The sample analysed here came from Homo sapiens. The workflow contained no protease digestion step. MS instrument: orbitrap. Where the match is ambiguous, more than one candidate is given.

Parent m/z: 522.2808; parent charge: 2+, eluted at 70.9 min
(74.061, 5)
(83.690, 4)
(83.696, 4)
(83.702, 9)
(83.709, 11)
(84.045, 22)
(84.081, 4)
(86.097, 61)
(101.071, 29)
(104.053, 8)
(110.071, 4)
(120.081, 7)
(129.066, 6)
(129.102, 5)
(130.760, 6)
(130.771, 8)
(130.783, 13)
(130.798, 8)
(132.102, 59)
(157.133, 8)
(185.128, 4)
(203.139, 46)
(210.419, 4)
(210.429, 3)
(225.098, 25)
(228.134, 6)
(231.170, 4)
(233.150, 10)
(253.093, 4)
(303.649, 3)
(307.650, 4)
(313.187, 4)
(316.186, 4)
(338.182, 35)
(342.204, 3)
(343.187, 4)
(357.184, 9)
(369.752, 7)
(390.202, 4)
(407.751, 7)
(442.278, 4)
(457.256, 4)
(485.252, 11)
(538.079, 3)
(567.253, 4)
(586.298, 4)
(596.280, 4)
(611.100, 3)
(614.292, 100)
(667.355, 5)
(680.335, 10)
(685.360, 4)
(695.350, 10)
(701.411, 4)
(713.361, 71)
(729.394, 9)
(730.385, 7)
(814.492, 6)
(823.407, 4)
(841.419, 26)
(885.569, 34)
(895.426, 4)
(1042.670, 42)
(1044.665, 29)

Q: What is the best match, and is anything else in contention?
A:
1. SHIFEVQAL - 99%

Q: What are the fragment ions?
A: 132.102 is y1+, 203.139 is y2+, 225.098 is b2+, 338.182 is b3+, 485.252 is b4+, 614.292 is b5+, 307.650 is b5++, 713.361 is b6+, 357.184 is b6++, 841.419 is b7+, 185.128 is y2-H2O+, 313.187 is y3-H2O+, 596.280 is b5-H2O+, 695.350 is b6-H2O+, 823.407 is b7-H2O+, 895.426 is b8-NH3+, 457.256 is a4+, 586.298 is a5+, 228.134 is internal VQ, 390.202 is internal IFE, 84.045 is immonium E-H2O, 86.097 is immonium L/I, 101.071 is immonium Q, 110.071 is immonium H, 120.081 is immonium F